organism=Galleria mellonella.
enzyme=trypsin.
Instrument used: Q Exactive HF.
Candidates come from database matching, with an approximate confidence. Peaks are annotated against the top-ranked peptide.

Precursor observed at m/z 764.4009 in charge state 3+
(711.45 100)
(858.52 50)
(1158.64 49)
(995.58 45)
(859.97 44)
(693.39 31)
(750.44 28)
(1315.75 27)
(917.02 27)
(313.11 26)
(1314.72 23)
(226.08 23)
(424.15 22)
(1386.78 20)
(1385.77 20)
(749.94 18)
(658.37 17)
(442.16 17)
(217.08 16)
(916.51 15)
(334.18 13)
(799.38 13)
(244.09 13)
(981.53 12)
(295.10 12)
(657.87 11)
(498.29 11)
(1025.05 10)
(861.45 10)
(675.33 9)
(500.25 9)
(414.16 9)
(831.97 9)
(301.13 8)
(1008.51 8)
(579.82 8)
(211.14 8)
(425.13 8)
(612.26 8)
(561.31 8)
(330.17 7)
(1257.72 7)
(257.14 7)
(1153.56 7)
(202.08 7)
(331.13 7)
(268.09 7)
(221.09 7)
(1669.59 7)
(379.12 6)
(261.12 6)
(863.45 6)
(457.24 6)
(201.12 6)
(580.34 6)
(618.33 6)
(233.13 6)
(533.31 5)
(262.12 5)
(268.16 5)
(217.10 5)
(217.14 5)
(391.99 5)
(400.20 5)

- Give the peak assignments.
  711.45: y7+, 858.52: y8+, 995.58: y9+, 498.29: y9++, 1158.64: y10+, 579.82: y10++, 1257.72: y11+, 1314.72: y12+, 657.87: y12++, 1385.77: y13+, 693.39: y13++, 749.94: y14++, 859.97: y16++, 916.51: y17++, 244.09: b2+, 331.13: b3+, 226.08: b2-H2O+, 313.11: b3-H2O+, 442.16: b4-H2O+, 612.26: b6-H2O+, 202.08: NS internal, 217.08: SE internal, 221.09: GY internal, 268.16: PGL internal, 301.13: YH internal, 330.17: SEL internal, 334.18: LGY internal, 400.20: VYH internal, 658.37: y12++ 13C, 750.44: y14++ 13C, 917.02: y17++ 13C, 1386.78: y13+ 13C

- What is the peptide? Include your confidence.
  ENSELGYIAGVYHFPGLVAVR
Probability: 0.99